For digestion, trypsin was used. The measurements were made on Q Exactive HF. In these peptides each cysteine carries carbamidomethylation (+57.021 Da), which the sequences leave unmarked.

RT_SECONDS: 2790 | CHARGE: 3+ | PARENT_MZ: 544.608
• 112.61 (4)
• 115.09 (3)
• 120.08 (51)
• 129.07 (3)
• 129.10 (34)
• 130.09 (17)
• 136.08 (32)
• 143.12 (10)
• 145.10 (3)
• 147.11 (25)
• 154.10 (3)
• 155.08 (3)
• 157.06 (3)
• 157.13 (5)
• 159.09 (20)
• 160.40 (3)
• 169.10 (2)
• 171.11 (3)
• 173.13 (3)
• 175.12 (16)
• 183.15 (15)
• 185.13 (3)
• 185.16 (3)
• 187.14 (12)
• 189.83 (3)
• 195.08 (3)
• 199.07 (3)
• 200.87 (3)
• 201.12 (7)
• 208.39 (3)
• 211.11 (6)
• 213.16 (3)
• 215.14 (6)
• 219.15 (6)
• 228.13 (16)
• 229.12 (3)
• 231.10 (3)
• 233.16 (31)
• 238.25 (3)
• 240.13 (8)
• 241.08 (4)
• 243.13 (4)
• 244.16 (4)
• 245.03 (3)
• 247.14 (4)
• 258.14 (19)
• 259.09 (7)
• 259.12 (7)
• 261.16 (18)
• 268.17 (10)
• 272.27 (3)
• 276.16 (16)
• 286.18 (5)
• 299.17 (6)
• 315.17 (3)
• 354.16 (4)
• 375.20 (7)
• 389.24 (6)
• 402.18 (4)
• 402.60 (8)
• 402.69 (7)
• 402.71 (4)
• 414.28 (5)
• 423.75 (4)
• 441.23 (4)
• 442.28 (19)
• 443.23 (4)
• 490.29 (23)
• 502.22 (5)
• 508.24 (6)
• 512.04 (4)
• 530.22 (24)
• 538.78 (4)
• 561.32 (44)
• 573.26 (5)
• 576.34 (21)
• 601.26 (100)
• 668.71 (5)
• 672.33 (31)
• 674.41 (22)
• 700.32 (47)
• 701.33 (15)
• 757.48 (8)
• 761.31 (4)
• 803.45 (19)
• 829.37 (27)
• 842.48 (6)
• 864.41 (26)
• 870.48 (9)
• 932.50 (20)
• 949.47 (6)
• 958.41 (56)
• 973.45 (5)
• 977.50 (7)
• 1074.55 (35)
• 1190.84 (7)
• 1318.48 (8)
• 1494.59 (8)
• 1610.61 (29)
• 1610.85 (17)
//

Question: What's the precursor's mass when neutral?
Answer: Mass (neutral) 1630.802 Da, computed as (m/z − 1.00728) × 3.

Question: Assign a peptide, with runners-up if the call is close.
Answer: ERDEAVEELATIEK
Assignment confidence: near certain

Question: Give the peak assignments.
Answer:
y1	147.11
y2	276.16
y3	389.24
y4	490.29
y5	561.32
y6	674.41
y7	803.45
y8	932.50
b4	530.22
b5	601.26
b6	700.32
b7	829.37
b8	958.41
y1-H2O	129.10
y1-NH3	130.09
y2-H2O	258.14
a4	502.22
a5	573.26
a6	672.33
int LAT-H2O	268.17
int LAT	286.18

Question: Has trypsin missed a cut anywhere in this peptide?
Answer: 1, on the C-terminal side of R2.

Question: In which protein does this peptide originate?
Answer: Putative transforming acidic coiled-coil containing protein 1/2 (A0A3Q0KF23), residues 308 to 321.

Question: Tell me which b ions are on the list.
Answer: b4, b5, b6, b7 and b8.

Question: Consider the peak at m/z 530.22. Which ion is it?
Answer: What appears at m/z 530.22 is b4, namely the first 4 residues (ERDE), charge 1+.